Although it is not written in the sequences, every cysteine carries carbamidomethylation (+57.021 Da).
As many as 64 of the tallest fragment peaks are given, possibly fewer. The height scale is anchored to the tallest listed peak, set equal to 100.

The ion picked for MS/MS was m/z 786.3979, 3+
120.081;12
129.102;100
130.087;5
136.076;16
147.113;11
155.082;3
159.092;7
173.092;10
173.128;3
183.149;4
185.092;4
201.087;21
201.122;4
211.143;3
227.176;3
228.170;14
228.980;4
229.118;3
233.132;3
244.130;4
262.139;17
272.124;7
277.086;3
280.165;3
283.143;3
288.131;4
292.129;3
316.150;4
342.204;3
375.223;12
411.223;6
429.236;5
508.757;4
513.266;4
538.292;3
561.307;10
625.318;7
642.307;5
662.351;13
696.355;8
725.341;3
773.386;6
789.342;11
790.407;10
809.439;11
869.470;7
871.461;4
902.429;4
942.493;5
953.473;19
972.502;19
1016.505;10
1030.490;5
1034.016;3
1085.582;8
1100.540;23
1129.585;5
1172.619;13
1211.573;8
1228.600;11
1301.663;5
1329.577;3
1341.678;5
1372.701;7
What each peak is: 120.08 -> immonium F | 129.10 -> y1-H2O | 130.09 -> y1-NH3 | 136.08 -> immonium Y | 147.11 -> y1 | 159.09 -> immonium W | 173.13 -> int(SL-CO) | 185.09 -> int(PS) | 201.12 -> int(SL) | 211.14 -> b2-NH3 | 228.17 -> b2 | 229.12 -> int(ID) | 244.13 -> y2-H2O | 262.14 -> y2 | 277.09 -> int(EM[+15.9949]) | 292.13 -> int(YQ) | 375.22 -> y3 | 508.76 -> b9++ | 513.27 -> int(PSLSQ) | 561.31 -> y4 | 642.31 -> int(PSLSQE) | 662.35 -> y5 | 773.39 -> y6-NH3 | 790.41 -> y6 | 869.47 -> b8 | 953.47 -> y7 | 1016.51 -> b9 | 1100.54 -> y8 | 1129.59 -> b10 | 1211.57 -> y9-NH3 | 1228.60 -> y9 | 1341.68 -> y10
Ranked matches: {"VKPSLSQEM[+15.9949]IQFYQTWIDK": "99%"}
Modifications: oxidation on M9 | Calculated mass: 2356.1773 Da | Mass error: -2.3 ppm | Share of listed intensity explained: 64% | Cleavages seen: 12 of 18 | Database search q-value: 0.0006 | Measured neutral mass: 2356.172 Da

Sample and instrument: Sample details: organism: Metallosphaera javensis and Candidatus Micrarchaeota ARM-1; material: whole cells; treatment: co-culture with symbiont ARM-1. The protease here was trypsin. These are HCD spectra acquired on Orbitrap Exploris 480.